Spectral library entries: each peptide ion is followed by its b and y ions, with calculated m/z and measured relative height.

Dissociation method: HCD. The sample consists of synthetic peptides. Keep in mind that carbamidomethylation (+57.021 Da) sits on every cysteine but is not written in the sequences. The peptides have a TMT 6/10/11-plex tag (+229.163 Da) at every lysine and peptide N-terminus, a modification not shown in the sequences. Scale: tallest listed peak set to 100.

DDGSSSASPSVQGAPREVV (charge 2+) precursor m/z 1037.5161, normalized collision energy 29
345.197 35 b1
346.197 4 y3
460.224 100 b2
517.246 11 b3
599.351 28 y5
604.278 11 b4
691.310 13 b5
727.410 18 y7
778.342 14 b6
849.379 28 b7
855.468 15 y8
864.921 16 b16²⁺
865.421 10 y18²⁺
929.442 18 b17²⁺
936.411 40 b8
978.977 40 b18²⁺
1120.496 6 b10
1138.621 45 y11
1219.564 9 b11
1225.654 16 y12
1296.691 11 y13
1347.623 7 b12
1470.755 5 y15
1475.681 14 b14
1614.808 31 y17
1729.835 8 y18

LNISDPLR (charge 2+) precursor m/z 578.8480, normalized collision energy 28
175.119 10 y1
343.254 4 b1
385.256 100 y3
457.297 2 b2
772.440 37 b5
982.577 1 b7

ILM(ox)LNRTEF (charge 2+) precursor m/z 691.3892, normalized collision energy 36
166.086 12 y1
343.254 100 b1
396.177 4 y3
456.338 44 b2
493.805 16 b6²⁺
544.328 4 b7²⁺
552.278 8 y4
603.374 16 b3
608.850 8 b8²⁺
666.321 8 y5
716.458 8 b4
779.405 20 y6
830.501 4 b5
926.440 4 y7
1039.524 8 y8

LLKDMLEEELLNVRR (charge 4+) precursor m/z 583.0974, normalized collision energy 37
175.119 54 y1
329.211 8 y5²⁺
343.254 15 b1
385.753 54 y6²⁺
450.275 23 y7²⁺
464.815 77 b4²⁺
514.796 23 y8²⁺
530.335 38 b5²⁺
544.331 15 y4
586.878 38 b6²⁺
651.399 62 b7²⁺
657.415 8 y5
663.045 15 y14³⁺
701.380 38 y11²⁺
715.920 69 b8²⁺
719.090 38 b14³⁺
780.441 100 b9²⁺
836.983 23 b10²⁺